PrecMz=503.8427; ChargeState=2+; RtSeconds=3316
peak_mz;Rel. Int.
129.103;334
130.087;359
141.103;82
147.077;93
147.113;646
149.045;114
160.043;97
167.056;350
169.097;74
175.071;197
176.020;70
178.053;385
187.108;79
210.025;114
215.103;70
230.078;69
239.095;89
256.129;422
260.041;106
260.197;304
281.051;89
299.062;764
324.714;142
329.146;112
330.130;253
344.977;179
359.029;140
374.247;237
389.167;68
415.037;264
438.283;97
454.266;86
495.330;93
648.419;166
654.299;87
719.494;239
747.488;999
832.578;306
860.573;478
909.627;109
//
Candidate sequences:
- PALRPLVIK (99%)
Modified residues: none
Molecular formula: C48H87N13O10
Error: +1.0 ppm
Matched intensity: 52%
Bond coverage: 6 of 8
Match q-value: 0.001
Protein's organism: Homo sapiens
Precursor neutral mass: 1005.671 Da
Cleavage: one end was not made by the enzyme
Peak annotations: 129.103 y_1-H2O, 130.087 y_1-NH3, 141.103 a_2, 147.113 y_1, 169.097 b_2, 260.197 y_2, 324.714 b_6++, 374.247 b_7++, 438.283 b_4, 495.330 precursor-NH3++, 648.419 b_6, 719.494 a_7, 747.488 b_7, 832.578 a_8, 860.573 b_8, 909.627 y_8

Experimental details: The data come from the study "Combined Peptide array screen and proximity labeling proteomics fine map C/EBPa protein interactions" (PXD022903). The sample under study is from Homo sapiens. Sample details: strain: NB4; material: cells; extract: neutravidin pulldown of biotinylated proteins; method: BioID, label-free DDA, Q Exactive HF-X. Digestion protease: trypsin. For these spectra the fragmentation method was HCD.